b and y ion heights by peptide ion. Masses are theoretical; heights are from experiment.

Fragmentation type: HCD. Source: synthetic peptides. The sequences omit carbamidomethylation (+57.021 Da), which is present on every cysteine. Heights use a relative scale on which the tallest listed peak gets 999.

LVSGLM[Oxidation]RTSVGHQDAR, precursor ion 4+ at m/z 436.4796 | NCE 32
175.119 208 y(1)
181.095 21 y(3)²⁺
213.160 183 b(2)
246.156 999 y(2)
313.654 275 y(5)²⁺
342.165 149 y(6)²⁺
361.183 199 y(3)
391.699 46 y(7)²⁺
435.215 29 y(8)²⁺
481.909 36 y(13)³⁺
485.739 29 y(9)²⁺
489.242 481 y(4)
510.920 270 y(14)³⁺
543.942 41 y(15)³⁺
563.789 39 y(10)²⁺
626.300 128 y(5)
637.307 46 y(11)²⁺
683.322 253 y(6)
693.849 42 y(12)²⁺
722.360 76 y(13)²⁺
765.876 137 y(14)²⁺
782.390 45 y(7)

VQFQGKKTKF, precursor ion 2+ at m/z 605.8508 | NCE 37
166.086 147 y(1)
228.134 999 b(2)
294.181 239 y(2)
375.203 120 b(3)
492.287 181 y(8)²⁺
523.311 237 b(9)²⁺
523.324 237 y(4)
708.440 411 y(6)
836.499 177 y(7)
983.567 709 y(8)

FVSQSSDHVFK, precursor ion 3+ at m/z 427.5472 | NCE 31
147.113 235 y(1)
197.128 20 y(3)²⁺
247.144 218 b(2)
294.181 280 y(2)
334.176 27 b(3)
366.687 37 y(6)²⁺
393.250 96 y(3)
410.203 107 y(7)²⁺
474.233 59 y(8)²⁺
517.749 280 y(9)²⁺
530.309 177 y(4)
567.283 47 y(10)²⁺
567.764 30 b(10)²⁺
645.336 108 y(5)
732.367 235 y(6)
819.400 999 y(7)
888.385 46 b(8)
947.458 49 y(8)
1034.490 63 y(9)

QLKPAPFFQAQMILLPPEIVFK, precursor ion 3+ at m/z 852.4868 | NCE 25
147.113 9 y(1)
242.150 38 b(2)
294.181 15 y(2)
370.245 28 b(3)
393.250 13 y(3)
415.245 80 y(7)²⁺
465.266 10 b(8)²⁺
471.787 8 y(8)²⁺
506.334 11 y(4)
529.295 46 b(9)²⁺
538.335 34 b(5)
564.814 59 b(10)²⁺
628.843 136 b(11)²⁺
694.363 170 b(12)²⁺
714.420 7 y(12)²⁺
732.429 28 y(6)
750.905 171 b(13)²⁺
782.456 20 b(7)
807.447 155 b(14)²⁺
829.482 999 y(7)
863.989 85 b(15)²⁺
912.516 12 b(16)²⁺
929.524 29 b(8)
942.566 245 y(8)
1055.650 211 y(9)
1128.620 29 b(10)
1168.734 95 y(10)
1256.679 17 b(11)
1299.775 48 y(11)
1387.719 12 b(12)
1427.833 15 y(12)

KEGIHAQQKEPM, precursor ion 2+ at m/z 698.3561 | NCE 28
150.058 53 y(1)
247.111 999 y(2)
258.145 20 b(2)
376.154 39 y(3)
428.250 29 b(4)
446.735 9 b(8)²⁺
504.249 32 y(4)
510.783 66 b(9)²⁺
565.309 58 b(5)
569.787 21 y(10)²⁺
575.304 455 b(10)²⁺
623.831 106 b(11)²⁺
632.307 11 y(5)
634.309 45 y(11)²⁺
636.346 52 b(6)
760.366 17 y(6)
764.405 41 b(7)
831.403 28 y(7)
892.464 63 b(8)
968.462 47 y(8)
1020.559 147 b(9)
1138.567 21 y(10)
1149.601 425 b(10)
1267.610 11 y(11)

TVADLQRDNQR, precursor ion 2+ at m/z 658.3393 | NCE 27
175.119 126 y(1)
201.123 113 b(2)
417.220 441 y(3)
465.249 999 y(7)²⁺
522.763 40 y(8)²⁺
558.281 42 y(9)²⁺
628.330 28 b(6)
899.458 430 b(8)
1013.501 46 b(9)
1141.560 75 b(10)

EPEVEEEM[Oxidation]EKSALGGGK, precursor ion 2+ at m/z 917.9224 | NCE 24
204.134 76 y(2)
261.156 96 y(3)
318.177 516 y(4)
431.261 100 y(5)
455.214 96 b(4)
584.256 117 b(5)
589.330 300 y(7)
626.298 87 y(12)²⁺
690.819 78 y(13)²⁺
713.299 70 b(6)
717.425 111 y(8)
740.353 486 y(14)²⁺
804.875 484 y(15)²⁺
844.870 96 b(16)²⁺
846.468 83 y(9)
853.401 999 y(16)²⁺
993.503 259 y(10)
1122.546 257 y(11)
1251.589 143 y(12)
1380.631 132 y(13)
1517.668 96 b(13)

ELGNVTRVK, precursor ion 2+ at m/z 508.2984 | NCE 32
147.113 207 y(1)
243.134 129 b(2)
246.181 63 y(2)
300.155 17 b(3)
301.703 31 y(5)²⁺
358.724 59 y(6)²⁺
387.235 232 y(7)²⁺
402.282 108 y(3)
414.198 36 b(4)
443.777 152 y(8)²⁺
503.330 634 y(4)
513.267 13 b(5)
602.398 354 y(5)
716.441 164 y(6)
770.416 51 b(7)
773.463 999 y(7)
869.484 45 b(8)
886.547 24 y(8)

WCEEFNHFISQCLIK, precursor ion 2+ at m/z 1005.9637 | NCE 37
147.113 999 y(1)
260.197 626 y(2)
347.117 622 b(2)
373.281 202 y(3)
476.160 268 b(3)
533.312 336 y(4)
605.202 214 b(4)
748.402 616 y(6)
861.486 309 y(7)
1003.373 520 b(7)
1008.555 282 y(8)
1150.441 503 b(8)
1263.525 216 b(9)
1406.725 146 y(11)

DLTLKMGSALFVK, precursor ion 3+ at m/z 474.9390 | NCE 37
147.113 856 y(1)
197.128 77 y(3)²⁺
229.118 489 b(2)
246.181 525 y(2)
330.166 128 b(3)
393.250 692 y(3)
490.784 415 y(9)²⁺
506.334 286 y(4)
547.326 86 y(10)²⁺
577.371 137 y(5)
597.849 45 y(11)²⁺
654.391 24 y(12)²⁺
664.403 146 y(6)
721.424 798 y(7)
852.465 999 y(8)
980.560 372 y(9)

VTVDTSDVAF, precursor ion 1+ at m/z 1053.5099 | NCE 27
201.123 154 b(2)
237.123 25 y(2)
300.192 33 b(3)
415.219 275 b(4)
516.266 204 b(5)
603.298 69 b(6)
639.298 42 y(6)
718.325 999 b(7)
817.394 268 b(8)
888.431 161 b(9)

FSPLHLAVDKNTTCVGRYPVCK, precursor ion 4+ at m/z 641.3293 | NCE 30
136.075 725 Y immonium
147.113 290 y(1)
235.108 372 b(2)
307.143 203 y(2)
348.197 219 b(6)²⁺
528.266 243 y(13)³⁺
566.608 67 y(14)³⁺
620.302 241 y(10)²⁺
623.310 298 y(16)³⁺
661.005 137 y(17)³⁺
662.356 77 b(12)²⁺
666.328 104 y(5)
670.826 199 y(11)²⁺
695.388 115 b(6)
706.691 682 y(18)³⁺
727.848 280 y(12)²⁺
744.386 278 y(19)³⁺
776.737 999 y(20)³⁺
791.895 153 y(13)²⁺
805.747 190 y(21)³⁺
806.068 367 b(21)³⁺
849.409 187 y(14)²⁺
879.451 128 y(7)
898.943 117 y(15)²⁺
934.461 227 y(16)²⁺
978.519 106 y(8)
980.520 121 b(9)
991.003 196 y(17)²⁺